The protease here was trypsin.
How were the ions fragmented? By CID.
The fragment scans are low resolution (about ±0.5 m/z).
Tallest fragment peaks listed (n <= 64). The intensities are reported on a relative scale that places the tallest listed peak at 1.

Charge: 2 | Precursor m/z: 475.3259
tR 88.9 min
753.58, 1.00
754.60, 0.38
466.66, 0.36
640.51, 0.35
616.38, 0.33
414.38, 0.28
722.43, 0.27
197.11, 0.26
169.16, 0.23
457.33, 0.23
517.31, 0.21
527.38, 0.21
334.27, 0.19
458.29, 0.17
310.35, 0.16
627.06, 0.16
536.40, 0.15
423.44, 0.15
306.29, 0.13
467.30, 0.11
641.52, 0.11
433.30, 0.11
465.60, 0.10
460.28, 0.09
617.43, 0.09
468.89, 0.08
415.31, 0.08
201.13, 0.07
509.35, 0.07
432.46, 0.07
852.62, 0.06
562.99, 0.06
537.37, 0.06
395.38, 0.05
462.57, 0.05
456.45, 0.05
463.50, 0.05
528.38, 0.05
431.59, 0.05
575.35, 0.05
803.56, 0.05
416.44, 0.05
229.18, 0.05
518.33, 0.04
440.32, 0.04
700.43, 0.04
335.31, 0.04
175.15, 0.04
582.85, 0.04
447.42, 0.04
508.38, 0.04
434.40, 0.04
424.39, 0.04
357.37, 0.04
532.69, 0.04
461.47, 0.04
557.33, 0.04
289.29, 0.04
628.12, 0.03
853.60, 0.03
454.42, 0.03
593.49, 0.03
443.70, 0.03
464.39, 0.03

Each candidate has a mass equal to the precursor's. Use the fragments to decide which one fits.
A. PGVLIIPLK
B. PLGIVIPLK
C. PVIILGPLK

C
Matched fragment ions of the b and y series: 4 for A, 4 for B and 12 for C.

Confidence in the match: high, 99%
What each peak is:
mz,ion
357.37,y3
414.38,y4
527.38,y5
640.51,y6
753.58,y7
852.62,y8
197.11,b2
310.35,b3
423.44,b4
536.40,b5
593.49,b6
803.56,b8
509.35,y5-H2O
575.35,b6-H2O
169.16,a2
395.38,a4
466.66,parent-H2O²⁺
415.31,y4 iso1
424.39,b4 iso1
528.38,y5 iso1
537.37,b5 iso1
641.52,y6 iso1
754.60,y7 iso1
853.60,y8 iso1